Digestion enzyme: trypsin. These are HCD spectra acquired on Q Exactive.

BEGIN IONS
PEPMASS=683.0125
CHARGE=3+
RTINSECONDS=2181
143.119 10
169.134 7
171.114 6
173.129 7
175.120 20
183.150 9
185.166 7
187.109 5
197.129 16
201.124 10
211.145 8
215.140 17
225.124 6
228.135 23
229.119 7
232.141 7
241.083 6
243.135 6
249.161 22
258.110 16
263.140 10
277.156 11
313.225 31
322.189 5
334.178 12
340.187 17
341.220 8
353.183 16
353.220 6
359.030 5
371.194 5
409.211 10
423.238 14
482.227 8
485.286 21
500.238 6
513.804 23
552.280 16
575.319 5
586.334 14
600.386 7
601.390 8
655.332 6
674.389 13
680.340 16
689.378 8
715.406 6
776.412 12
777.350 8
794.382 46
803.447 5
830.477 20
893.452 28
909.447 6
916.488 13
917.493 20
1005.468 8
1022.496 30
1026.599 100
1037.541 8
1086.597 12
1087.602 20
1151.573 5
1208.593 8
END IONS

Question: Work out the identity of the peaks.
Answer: 175.120 y1; 322.189 y2; 423.238 y3; 552.280 y4; 680.340 y5; 794.382 y6; 893.452 y7; 1022.496 y8; 1208.593 y10; 243.135 b2; 371.194 b3; 500.238 b4; 777.350 y6-NH3; 1005.468 y8-NH3; 225.124 b2-H2O; 353.183 b3-H2O; 482.227 b4-H2O; 215.140 a2; 340.187 internal EPL; 655.332 internal PLESVE

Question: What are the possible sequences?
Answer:
1. EIQEPLESVEVNQETFR (prob. 0.99)

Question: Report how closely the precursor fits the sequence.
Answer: The error is +12.3 ppm relative to the theoretical m/z of 683.0041.